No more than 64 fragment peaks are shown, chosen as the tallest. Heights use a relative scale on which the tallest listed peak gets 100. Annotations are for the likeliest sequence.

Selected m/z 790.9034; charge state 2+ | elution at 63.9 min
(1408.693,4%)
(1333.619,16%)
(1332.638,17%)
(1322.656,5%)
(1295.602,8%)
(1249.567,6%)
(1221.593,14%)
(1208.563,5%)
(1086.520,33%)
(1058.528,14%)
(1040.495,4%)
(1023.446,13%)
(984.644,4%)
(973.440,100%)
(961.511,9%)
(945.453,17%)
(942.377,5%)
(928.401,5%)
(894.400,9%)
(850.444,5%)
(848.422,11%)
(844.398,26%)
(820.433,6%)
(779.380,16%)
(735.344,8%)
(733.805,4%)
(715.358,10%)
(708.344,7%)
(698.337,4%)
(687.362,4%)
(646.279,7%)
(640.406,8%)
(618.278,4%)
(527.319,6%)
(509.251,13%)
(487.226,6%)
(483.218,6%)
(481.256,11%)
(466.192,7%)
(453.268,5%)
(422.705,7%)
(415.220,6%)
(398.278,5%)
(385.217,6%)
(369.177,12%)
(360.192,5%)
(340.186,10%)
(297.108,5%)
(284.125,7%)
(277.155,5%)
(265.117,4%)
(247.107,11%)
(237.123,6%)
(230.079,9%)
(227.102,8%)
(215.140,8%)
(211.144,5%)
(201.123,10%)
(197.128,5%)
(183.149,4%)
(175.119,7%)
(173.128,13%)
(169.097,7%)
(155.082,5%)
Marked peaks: {"385.217": "b3", "422.705": "b7^2+", "487.226": "b8^2+", "687.362": "a6", "698.337": "b6-17", "715.358": "b6", "844.398": "b7", "973.440": "b8", "1058.528": "a9", "1086.520": "b9", "1221.593": "a10", "1249.567": "b10", "1332.638": "b11-18", "1333.619": "b11-17"}
Best candidate: IRDVC(cam)AEEIYTVL
Probability correct: 0.98
Could also be: none close
Modified residues: carbamidomethylation on C5 | Calculated mass: 1579.7916 Da | Precursor error: +0.4 ppm | Matched intensity: 42% | Bond coverage: 6 of 12 | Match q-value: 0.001 | Protein's organism: Madurella mycetomatis | Cleavage: one end was not made by the enzyme

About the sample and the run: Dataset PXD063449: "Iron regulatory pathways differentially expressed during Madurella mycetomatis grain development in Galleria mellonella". Species of origin: Madurella mycetomatis. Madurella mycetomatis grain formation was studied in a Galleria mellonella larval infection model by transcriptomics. Recorded for this sample: strain: MM55; material: mycelia; treatment: iron limitation; time: 7 days; medium: iron-deplete yeast nitrogen base with glucose and glutamine, pH 6.5; extract: SDS lysate, FASP tryptic digest. The digestion used trypsin. For these measurements the instrument was Q Exactive and fragmentation was done by HCD.